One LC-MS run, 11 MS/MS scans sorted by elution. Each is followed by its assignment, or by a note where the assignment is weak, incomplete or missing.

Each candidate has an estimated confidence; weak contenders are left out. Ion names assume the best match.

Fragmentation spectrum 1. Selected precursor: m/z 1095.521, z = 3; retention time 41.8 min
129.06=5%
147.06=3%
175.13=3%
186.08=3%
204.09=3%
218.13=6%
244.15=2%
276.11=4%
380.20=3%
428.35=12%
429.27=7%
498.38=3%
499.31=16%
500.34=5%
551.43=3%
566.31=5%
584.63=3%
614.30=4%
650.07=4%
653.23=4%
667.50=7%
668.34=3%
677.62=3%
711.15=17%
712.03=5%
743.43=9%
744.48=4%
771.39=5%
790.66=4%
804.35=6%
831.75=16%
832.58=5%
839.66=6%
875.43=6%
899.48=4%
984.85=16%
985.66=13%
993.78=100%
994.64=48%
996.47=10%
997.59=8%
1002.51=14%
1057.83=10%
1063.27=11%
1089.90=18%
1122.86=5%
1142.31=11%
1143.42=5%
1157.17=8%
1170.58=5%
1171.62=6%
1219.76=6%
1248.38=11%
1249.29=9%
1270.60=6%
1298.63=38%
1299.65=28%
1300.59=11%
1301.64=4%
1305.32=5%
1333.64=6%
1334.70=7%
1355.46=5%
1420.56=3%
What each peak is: y1-H2O (129.06); y1 (147.06); y2-H2O (186.08); y2 (204.09); y4++ (218.13); y6 (653.23); a8 (899.48); b17++ or b25+++ (993.78); b18++ (1057.83); precursor-H2O+++ (1089.90)
Likeliest peptide: AFTYHGHLQIHKRTHTGEKPYECDQCGK
Chance of being right: 70%

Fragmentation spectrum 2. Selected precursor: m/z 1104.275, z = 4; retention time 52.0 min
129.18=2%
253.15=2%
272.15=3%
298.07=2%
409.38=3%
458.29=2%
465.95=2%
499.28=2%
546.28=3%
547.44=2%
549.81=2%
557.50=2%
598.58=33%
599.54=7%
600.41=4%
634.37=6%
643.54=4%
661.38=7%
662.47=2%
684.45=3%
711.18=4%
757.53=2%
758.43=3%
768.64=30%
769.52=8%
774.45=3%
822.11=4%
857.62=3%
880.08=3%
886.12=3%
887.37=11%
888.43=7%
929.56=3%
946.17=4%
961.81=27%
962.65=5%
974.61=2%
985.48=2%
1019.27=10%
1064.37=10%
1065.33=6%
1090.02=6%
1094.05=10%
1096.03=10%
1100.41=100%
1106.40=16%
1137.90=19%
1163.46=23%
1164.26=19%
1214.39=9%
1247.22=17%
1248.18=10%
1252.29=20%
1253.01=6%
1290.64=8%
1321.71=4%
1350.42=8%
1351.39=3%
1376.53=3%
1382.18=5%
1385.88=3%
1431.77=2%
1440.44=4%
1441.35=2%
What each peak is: b2-NH3 (253.15); y2 (272.15); b7++ (465.95); b4 (546.28); y5-NH3 (634.37); b5 (661.38); b5 isotope (662.47); b12++ (768.64); y15++ (961.81); y16++ (1019.27); b27+++ or y9-NH3 (1163.46); b19++ (1247.22); y29+++ (1252.29); y22++ (1440.44)
Likeliest peptide: LRFEDRIPTYEDQWSYYDDKQPYQPRPFENQHPR
Chance of being right: 90%

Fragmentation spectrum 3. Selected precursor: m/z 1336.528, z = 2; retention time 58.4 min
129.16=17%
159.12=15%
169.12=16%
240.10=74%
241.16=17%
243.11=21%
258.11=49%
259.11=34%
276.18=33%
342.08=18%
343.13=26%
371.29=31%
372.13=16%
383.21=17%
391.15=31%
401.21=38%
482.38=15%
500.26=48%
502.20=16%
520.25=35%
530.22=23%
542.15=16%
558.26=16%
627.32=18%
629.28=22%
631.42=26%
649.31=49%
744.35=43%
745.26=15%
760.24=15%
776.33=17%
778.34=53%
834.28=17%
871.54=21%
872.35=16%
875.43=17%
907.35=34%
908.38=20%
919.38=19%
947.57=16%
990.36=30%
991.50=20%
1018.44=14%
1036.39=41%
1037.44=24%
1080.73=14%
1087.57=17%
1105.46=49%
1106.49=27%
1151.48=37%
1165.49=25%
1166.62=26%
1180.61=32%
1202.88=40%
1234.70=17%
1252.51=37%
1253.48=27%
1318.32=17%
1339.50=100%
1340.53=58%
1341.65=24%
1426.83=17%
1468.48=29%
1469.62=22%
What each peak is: y1-H2O (129.16); a2 (159.12); b2-H2O (169.12); b3-H2O (240.10); b3 (258.11); y2 (276.18); b4 (371.29); y3 (391.15); b5-H2O (482.38); b5 (500.26); y4-H2O (502.20); y4 (520.25); b6 (629.28); y5 (649.31); b7 (744.35); b7 isotope (745.26); y6-H2O (760.24); y6 (778.34); b8 (875.43); y7 (907.35); y7 isotope (908.38); b9 (990.36); b9 isotope (991.50); y8-H2O (1018.44); y8 (1036.39); y8 isotope (1037.44); b10 (1105.46); b10 isotope (1106.49); y19++ (1151.48); y9 (1165.49); y10 (1252.51); y10 isotope (1253.48); y11 (1339.50); y11 isotope (1340.53); y12 (1468.48); y12 isotope (1469.62)
Likeliest peptide: VSALEEDMDDVESSEEEEEEDEK
Chance of being right: 99%

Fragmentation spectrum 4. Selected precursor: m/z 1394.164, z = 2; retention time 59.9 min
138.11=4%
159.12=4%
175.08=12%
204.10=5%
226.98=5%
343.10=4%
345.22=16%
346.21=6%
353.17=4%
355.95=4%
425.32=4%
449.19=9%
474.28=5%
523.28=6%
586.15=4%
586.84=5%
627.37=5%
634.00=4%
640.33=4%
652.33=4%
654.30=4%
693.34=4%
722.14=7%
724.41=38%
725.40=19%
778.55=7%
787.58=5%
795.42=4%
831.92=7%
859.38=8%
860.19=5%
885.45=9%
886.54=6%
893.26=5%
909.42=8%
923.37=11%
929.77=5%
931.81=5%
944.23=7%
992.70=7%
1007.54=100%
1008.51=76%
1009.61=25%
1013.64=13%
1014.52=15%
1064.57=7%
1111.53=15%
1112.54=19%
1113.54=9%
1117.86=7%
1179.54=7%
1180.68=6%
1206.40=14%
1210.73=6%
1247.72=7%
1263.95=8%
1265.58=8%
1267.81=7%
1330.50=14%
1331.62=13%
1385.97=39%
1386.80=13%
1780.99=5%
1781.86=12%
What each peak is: y1 (175.08); y3 (345.22); a5 (425.32); y4 (474.28); b7 (724.41); b7 isotope (725.40); b8 (795.42); y7 (885.45); y7 isotope (886.54); b10 (1007.54); b10 isotope (1008.51); y8 (1014.52); b11 (1064.57); y9 (1111.53); b14-NH3 (1330.50); b14-NH3 isotope (1331.62); precursor-NH3++ (1385.97); y16 (1780.99)
Likeliest peptide: ALPNGRDAPDGPSVEAEPEYTFEGLR
Chance of being right: 90%

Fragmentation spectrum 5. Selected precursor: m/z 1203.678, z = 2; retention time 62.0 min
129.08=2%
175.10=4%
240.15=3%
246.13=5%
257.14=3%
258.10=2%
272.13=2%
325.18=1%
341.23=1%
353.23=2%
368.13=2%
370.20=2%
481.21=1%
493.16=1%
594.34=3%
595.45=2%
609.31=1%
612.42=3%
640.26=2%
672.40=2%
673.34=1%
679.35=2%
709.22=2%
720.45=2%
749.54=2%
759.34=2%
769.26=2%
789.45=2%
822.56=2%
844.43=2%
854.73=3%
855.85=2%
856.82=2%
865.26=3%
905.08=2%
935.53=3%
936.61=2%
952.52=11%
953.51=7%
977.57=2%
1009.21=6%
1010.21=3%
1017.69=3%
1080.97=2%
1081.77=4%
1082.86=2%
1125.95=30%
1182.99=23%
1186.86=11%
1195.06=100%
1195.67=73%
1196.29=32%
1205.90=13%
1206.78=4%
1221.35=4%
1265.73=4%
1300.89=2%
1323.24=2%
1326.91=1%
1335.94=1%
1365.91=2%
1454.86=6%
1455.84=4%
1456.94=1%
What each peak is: y1 (175.10); y2 (246.13); b5-H2O (594.34); b5 (612.42); y6 (672.40); b8-NH3 (935.53); b8-NH3 isotope (936.61); b8 (952.52); b8 isotope (953.51); y21++ (1125.95); precursor-H2O++ (1195.06); b11 (1265.73); y14 (1454.86); y14 isotope (1455.84)
Likeliest peptide: RLVSRPQDALEGVILSPSLEAR
Chance of being right: 90%

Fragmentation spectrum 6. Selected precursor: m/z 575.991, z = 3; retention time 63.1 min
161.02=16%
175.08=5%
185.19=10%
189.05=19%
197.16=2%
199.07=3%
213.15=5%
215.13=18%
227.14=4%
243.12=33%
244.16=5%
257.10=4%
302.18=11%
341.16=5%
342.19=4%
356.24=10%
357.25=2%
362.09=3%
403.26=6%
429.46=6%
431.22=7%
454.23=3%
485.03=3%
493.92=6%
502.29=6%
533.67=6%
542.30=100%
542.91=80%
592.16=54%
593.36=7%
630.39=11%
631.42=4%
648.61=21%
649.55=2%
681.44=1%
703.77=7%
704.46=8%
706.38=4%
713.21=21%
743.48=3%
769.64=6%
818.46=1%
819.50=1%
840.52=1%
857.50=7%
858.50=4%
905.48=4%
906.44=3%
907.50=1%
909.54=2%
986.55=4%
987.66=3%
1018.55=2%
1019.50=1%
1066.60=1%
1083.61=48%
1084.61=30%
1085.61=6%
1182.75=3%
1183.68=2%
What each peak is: a2 (161.02); y1 (175.08); b2 (189.05); b3 (302.18); y9-H2O+++ or y9-NH3+++ (356.24); y3 (403.26); y7++ (429.46); b4 (431.22); y8++ (493.92); y4 (502.29); y9++ (542.30); y10++ (592.16); y5 (630.39); y5 isotope (631.42); y11++ (648.61); y12++ (713.21); y6 (743.48); y13++ (769.64); y7 (857.50); y7 isotope (858.50); y8 (986.55); y8 isotope (987.66); y9 (1083.61); y9 isotope (1084.61); y10 (1182.75); y10 isotope (1183.68)
Likeliest peptide: GMLEIVPENIKVVER
Chance of being right: 99%

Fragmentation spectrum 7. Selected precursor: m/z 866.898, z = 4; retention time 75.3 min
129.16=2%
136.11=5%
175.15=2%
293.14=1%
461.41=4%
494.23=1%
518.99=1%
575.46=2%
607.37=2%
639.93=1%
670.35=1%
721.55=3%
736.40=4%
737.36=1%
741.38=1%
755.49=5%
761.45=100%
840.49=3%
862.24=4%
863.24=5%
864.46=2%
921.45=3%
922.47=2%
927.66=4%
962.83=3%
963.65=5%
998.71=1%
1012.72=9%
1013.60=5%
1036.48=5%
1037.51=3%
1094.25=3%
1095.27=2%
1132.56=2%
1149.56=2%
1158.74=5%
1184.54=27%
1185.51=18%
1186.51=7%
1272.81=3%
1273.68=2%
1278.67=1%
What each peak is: imm Y (136.11); y1 (175.15); y8++ (461.41); y4 (494.23); y10++ (575.46); y5 (607.37); y12++ (721.55); y6 (736.40); y6 isotope (737.36); y20+++ (761.45); b16++ (927.66); b17++ (962.83); b18++ (1012.72); y9 (1036.48); y9 isotope (1037.51); b19++ (1094.25); y10 (1149.56); b20++ (1158.74); b10 (1184.54); b10 isotope (1185.51); b22++ (1272.81)
Likeliest peptide: RGFGFVEFEDPRDADDAVYELDGKELCSER
Chance of being right: 90%

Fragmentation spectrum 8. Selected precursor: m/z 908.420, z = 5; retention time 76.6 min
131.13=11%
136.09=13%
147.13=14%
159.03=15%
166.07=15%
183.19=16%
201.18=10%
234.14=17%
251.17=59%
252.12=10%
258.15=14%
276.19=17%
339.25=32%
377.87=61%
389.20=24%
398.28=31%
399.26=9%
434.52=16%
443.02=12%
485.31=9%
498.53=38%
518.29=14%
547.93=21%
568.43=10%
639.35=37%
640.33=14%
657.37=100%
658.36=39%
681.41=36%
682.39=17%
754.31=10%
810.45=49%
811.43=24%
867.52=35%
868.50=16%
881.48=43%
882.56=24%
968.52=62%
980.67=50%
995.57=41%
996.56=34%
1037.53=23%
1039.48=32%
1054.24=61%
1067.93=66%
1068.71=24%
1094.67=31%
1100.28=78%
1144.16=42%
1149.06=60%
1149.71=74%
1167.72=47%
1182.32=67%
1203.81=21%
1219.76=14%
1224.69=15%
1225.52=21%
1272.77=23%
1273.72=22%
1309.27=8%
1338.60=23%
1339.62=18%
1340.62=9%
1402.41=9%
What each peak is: imm Y (136.09); y1 (147.13); b2-NH3 or b4-H2O++ (234.14); b2 (251.17); y2-H2O (258.15); y2 (276.19); b7++ (377.87); y3 (389.20); b3 (398.28); b3 isotope (399.26); b8++ (434.52); b4 (485.31); b9++ (498.53); y4 (518.29); b10++ (547.93); b5-H2O (568.43); b6-H2O (639.35); b6-H2O isotope (640.33); b6 (657.37); b6 isotope (658.36); y5 (681.41); y5 isotope (682.39); b7 (754.31); y6 (810.45); y6 isotope (811.43); b8 (867.52); b8 isotope (868.50); y7 (881.48); y7 isotope (882.56); y8 (968.52); b9 (995.57); y26+++ (1037.53); y9 (1039.48); b27+++ (1067.93); b10 (1094.67); y29+++ (1149.06); b20-H2O++ (1149.71); y12 (1338.60); y12 isotope (1339.62)
Likeliest peptide: IHFSTAPIQVFSTYSNEDYDRRNEDVDPMAASAEYELEK
Chance of being right: 99%

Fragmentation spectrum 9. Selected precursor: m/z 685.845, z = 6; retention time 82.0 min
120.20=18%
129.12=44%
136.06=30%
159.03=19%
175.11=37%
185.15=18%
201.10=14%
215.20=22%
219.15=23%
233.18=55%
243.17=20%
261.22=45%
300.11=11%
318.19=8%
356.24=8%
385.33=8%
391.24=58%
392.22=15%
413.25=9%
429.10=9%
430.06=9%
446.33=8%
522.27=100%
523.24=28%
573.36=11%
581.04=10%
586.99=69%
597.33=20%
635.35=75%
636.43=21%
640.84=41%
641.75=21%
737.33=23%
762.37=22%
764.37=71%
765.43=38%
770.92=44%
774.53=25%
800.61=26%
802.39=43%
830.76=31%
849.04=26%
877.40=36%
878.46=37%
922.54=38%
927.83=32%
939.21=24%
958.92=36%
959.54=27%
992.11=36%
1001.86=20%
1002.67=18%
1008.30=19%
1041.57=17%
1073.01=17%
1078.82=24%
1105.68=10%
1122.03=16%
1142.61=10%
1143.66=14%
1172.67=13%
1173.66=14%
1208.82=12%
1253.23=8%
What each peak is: imm F (120.20); imm Y (136.06); y1 (175.11); a2 (233.18); b2-H2O (243.17); b2 (261.22); y5++ (318.19); y3 (391.24); y3 isotope (392.22); a5 (446.33); y4 (522.27); y4 isotope (523.24); y5 (635.35); y5 isotope (636.43); y6 (764.37); y6 isotope (765.43); y19+++ (802.39); b21+++ (849.04); y7 (877.40); b9 (959.54); b27+++ (1078.82); y9 (1105.68); b11-NH3 (1172.67); b20++ (1208.82)
Likeliest peptide: IFVGGIKEDTEEHHLRDYFEQYGKIEVIEIMTDR
Chance of being right: 90%

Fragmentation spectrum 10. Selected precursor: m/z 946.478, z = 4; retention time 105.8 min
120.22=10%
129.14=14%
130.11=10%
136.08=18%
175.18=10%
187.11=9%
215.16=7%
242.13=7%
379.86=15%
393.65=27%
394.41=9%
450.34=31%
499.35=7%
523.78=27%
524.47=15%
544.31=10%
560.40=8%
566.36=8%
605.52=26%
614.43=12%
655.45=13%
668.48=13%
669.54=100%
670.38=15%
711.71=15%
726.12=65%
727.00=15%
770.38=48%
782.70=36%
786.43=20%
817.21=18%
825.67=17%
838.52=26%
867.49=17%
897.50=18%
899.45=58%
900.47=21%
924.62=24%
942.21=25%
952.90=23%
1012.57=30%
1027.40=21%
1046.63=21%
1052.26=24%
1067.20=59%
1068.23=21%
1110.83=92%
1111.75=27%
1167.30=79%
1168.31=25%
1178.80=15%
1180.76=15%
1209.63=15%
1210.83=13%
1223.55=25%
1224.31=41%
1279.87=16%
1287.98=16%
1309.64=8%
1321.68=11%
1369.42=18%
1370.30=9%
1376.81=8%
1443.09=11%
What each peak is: imm F (120.22); imm Y (136.08); y1 (175.18); b6++ (393.65); b7++ or y7++ (450.34); b8++ (523.78); y4 (566.36); b9++ (605.52); b10++ (669.54); b11++ (726.12); y6 (770.38); b12++ (782.70); b6 (786.43); y7 or b7 (899.45); b24+++ (924.62); precursor-H2O++++ (942.21); y8 (1012.57); b8 (1046.63); y19++ (1067.20); y20++ (1110.83); y21++ (1167.30); b9 (1209.63); y22++ or y31+++ (1223.55); y23++ (1287.98); a10 (1309.64); y24++ (1369.42); b25++ or y25++ (1443.09)
Likeliest peptide: DERTFHIFYQLLSGAGEHLKSDLLLEGFNNYR
Chance of being right: 90%

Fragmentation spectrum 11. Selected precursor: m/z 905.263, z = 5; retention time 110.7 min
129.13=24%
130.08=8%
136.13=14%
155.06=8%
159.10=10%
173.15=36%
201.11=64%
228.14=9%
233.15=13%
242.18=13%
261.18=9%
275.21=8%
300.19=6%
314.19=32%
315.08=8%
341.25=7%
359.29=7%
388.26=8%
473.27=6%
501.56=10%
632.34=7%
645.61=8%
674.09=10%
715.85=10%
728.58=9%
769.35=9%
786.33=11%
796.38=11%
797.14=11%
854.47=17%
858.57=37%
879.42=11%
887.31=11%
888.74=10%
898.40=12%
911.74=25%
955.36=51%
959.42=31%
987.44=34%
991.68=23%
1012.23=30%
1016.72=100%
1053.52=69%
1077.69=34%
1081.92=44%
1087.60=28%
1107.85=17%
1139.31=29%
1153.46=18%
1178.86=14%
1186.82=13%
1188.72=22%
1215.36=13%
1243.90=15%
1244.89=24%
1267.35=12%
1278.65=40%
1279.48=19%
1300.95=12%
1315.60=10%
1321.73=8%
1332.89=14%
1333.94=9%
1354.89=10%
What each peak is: y1-H2O (129.13); imm Y (136.13); imm W (159.10); a2 (173.15); b2 (201.11); y2 (275.21); b3 (314.19); y3 (388.26); y4 (501.56); y6 (728.58); y16++ (911.74); y17++ (955.36); y32+++ (1215.36); y11 or b22++ (1243.90); y34+++ (1278.65); y24++ (1332.89); y12-NH3 or y36+++ (1354.89)
Likeliest peptide: AELFTQSCADLDKWLHGLESQIQSDDYGKDLTSVNILLKK
Chance of being right: 90%

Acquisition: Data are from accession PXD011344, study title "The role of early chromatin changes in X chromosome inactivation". Sampled organism(s): Mus musculus. Sample details: strain: TX1072 female embryonic stem cell line or derived clone; material: embryonic stem cell nuclear extract; extract: anti-FLAG immunoprecipitation, on-bead digest. The proteins were cleaved with trypsin. MS/MS on Orbitrap Fusion, fragmentation by HCD. Fragment m/z values are accurate only to about 0.5.